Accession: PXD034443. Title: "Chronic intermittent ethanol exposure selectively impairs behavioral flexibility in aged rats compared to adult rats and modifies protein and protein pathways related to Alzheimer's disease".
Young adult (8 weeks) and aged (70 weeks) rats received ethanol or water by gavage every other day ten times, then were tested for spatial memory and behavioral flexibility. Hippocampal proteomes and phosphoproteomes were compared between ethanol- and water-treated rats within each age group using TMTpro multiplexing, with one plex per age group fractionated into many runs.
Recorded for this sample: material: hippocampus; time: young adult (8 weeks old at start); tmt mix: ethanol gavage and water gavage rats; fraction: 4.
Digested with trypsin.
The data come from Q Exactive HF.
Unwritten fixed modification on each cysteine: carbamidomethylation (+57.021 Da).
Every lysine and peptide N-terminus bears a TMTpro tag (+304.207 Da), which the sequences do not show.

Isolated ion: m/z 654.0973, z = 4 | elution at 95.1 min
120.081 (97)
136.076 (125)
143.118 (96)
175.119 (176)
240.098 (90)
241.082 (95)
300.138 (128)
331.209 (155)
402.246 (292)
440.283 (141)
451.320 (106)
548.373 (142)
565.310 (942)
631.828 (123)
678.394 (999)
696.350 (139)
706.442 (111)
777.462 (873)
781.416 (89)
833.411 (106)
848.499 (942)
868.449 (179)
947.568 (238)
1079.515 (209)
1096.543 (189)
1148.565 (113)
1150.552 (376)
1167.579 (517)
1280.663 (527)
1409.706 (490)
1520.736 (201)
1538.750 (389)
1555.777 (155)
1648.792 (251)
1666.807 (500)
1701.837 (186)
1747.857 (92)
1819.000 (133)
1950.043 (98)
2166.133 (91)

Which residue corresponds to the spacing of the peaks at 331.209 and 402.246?
It works out to 71.037, which fits alanine (A) (residue mass 71.037).

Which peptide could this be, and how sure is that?
QGQYSPMAIEEQVAVIYAGVR (0.99)

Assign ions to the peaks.
y1 175.119, y3 331.209, y4 402.246, y5 565.310, y6 678.394, y7 777.462, y8 848.499, y9 947.568, b4 781.416, b5 868.449, b7 1096.543, b8 1167.579, b9 1280.663, b10 1409.706, b11 1538.750, b12 1666.807, b7-NH3 1079.515, b8-NH3 1150.552, b11-H2O 1520.736, b12-H2O 1648.792, b13-H2O 1747.857, int(PMA) 300.138, Y immonium 136.076

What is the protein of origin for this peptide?
ATP synthase F(1) complex subunit alpha, mitochondrial (Atp5f1a, P15999), residues 473 to 493 (other genes whose proteins hold it: 1).

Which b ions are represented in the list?
b4, b5, b7, b8, b9, b10, b11 and b12.